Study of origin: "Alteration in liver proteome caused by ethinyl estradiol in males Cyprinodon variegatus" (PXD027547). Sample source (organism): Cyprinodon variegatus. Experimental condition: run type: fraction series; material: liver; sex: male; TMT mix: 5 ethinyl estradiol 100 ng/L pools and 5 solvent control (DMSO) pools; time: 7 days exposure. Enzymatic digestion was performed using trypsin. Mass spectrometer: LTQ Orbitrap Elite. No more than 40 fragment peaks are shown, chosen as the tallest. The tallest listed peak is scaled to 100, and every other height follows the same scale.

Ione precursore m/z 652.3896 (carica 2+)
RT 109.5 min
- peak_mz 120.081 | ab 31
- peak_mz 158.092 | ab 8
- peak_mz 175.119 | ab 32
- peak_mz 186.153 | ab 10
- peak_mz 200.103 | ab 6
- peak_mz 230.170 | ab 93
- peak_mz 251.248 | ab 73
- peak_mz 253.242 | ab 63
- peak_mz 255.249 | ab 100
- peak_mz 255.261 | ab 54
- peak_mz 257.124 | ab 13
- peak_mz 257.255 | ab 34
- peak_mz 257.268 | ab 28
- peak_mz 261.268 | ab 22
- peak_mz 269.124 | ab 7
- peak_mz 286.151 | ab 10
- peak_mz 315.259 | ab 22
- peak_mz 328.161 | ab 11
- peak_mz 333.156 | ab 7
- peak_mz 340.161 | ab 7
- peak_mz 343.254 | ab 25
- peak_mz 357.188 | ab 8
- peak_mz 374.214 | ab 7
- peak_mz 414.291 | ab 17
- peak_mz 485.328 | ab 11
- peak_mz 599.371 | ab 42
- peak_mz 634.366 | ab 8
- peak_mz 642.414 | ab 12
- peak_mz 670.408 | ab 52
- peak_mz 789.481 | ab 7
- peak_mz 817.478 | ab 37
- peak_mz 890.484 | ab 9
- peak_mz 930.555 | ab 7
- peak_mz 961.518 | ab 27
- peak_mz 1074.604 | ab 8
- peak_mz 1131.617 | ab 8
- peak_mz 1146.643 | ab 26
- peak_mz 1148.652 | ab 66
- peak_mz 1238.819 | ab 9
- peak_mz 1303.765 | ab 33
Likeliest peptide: [TMT6plex]-LAANAFLAQR, confident, 99%
Mods: a TMT 6/10/11-plex tag on the N-terminus
Elemental formula: C56[13C]4H99N16[15N]O15
Calculated monoisotopic mass: 1302.7611 Da
Error: +2.7 ppm
Cleavages seen: 8 of 9
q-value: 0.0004
Neutral mass: 1302.765 Da
Residues whose order the peaks leave open: A8-Q9
Labelled peaks: 230.17 [intact tag]; 670.41 [b5]; 599.37 [b4]; 817.48 [b6]; 1303.77 [p]; 175.12 [y1]; 120.08 [imm. F]; 961.52 [y9]; 343.25 [b1]; 315.26 [a1]; 414.29 [b2]; 257.12 [AAN internal]; 642.41 [a5]; 328.16 [AANA internal]; 485.33 [b3]; 286.15 [y2-NH3]; 890.48 [y8]; 634.37 [y5]; 357.19 [y3-NH3]; 158.09 [y1-NH3]; 789.48 [a6]; 374.21 [y3]; 333.16 [NAF internal]; 930.56 [b7]